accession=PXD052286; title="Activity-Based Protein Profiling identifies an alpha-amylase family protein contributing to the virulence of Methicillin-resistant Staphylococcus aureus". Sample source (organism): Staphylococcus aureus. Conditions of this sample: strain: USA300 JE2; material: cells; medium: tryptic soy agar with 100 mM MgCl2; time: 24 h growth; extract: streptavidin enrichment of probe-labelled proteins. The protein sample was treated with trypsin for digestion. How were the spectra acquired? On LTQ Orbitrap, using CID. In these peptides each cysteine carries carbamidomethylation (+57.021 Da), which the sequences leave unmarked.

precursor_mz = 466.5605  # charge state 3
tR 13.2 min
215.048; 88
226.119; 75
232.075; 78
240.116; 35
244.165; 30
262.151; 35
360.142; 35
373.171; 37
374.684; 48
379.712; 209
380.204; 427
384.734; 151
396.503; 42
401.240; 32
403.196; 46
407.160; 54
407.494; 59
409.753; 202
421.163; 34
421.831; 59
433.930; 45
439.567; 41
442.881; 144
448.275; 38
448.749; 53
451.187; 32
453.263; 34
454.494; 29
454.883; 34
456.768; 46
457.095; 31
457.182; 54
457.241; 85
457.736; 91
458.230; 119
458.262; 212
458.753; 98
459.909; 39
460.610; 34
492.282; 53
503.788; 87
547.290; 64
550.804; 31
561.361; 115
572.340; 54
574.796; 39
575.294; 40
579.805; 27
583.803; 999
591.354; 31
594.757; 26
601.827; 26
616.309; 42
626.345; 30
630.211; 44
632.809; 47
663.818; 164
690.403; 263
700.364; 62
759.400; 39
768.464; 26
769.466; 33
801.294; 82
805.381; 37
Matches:
1. ACCTHPVLSGPAK [high, 99%]
Modifications: only the fixed ones; Calculated monoisotopic mass: 1396.6591 Da; Cleavages seen: 6 of 12; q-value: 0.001; Measured neutral mass: 1396.660 Da; Order not fixed by the main ion series: P6-V7, L8-K13
Identified fragments:
226.119	internal GPA
232.075	b2
384.734	y8++
442.881	y12+++
453.263	y9++
503.788	y10++
572.340	y6
574.796	y11-H2O++
575.294	y11-NH3++
583.803	y11++
630.211	b5
663.818	y12++
768.464	y8